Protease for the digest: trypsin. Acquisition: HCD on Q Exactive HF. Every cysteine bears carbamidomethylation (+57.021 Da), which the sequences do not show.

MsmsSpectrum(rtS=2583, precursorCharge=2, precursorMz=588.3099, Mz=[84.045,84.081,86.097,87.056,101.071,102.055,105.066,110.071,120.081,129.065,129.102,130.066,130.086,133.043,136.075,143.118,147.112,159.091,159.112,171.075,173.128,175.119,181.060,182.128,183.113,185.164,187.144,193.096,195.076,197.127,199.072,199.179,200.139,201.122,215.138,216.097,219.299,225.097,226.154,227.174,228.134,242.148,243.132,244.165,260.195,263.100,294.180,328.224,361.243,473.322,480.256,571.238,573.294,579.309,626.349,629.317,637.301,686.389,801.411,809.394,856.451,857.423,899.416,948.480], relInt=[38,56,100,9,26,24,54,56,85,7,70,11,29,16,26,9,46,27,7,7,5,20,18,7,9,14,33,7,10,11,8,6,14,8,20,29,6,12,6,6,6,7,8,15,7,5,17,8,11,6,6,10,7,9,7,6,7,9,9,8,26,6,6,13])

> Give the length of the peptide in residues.
Number of residues: 11.

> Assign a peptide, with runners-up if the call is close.
* QVFDLSQGGPK (prob. 90%)

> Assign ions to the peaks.
84.045	immonium Q-NH3
84.081	immonium K-NH3
86.097	immonium L/I
101.071	a1
120.081	immonium F
129.102	y1-H2O
130.086	y1-NH3
147.112	y1
200.139	a2
226.154	y2-H2O
228.134	b2
244.165	y2
573.294	y6
579.309	precursor-H2O^2
686.389	y7
801.411	y8
857.423	b8-H2O
948.480	y9

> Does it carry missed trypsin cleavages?
The peptide contains none.